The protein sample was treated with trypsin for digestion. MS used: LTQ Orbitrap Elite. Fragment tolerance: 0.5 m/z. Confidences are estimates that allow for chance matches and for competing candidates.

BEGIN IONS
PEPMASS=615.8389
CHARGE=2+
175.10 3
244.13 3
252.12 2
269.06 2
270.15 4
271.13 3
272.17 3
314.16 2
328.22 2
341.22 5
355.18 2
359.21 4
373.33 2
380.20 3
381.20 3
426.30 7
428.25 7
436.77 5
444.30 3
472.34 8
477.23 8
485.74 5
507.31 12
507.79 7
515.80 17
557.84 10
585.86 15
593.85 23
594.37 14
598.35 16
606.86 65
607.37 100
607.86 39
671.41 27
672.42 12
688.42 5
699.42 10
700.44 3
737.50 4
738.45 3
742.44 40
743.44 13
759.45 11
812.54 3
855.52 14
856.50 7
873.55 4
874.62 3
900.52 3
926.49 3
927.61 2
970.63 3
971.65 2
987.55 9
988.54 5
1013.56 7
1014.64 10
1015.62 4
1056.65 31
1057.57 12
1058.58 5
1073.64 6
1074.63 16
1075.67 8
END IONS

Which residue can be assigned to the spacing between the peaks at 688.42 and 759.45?
That is a gap of 71.03, so it matches alanine (A) (residue mass 71.04).

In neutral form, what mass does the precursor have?
The expression (m/z − 1.00728) × 2 evaluates to 1229.663 Da.

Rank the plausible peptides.
VTSALAGHYRR (firm)

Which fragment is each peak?
y1 at 175.10, b3-H2O at 270.15, y2-NH3 at 314.16, b4-H2O at 341.22, b4 at 359.21, y7++ at 436.77, a5 at 444.30, b5 at 472.34, y3-NH3 at 477.23, y9++ at 515.80, precursor-H2O++ at 606.86, y5-NH3 at 671.41, y5-NH3 iso1 at 672.42, y5 at 688.42, b8 at 737.50, y6-NH3 at 742.44, y6-NH3 iso1 at 743.44, y6 at 759.45, y7-NH3 at 855.52, y7-NH3 iso1 at 856.50, b9 at 900.52, y8-NH3 at 926.49, y9-NH3 at 1013.56, b10 at 1056.65, b10 iso1 at 1057.57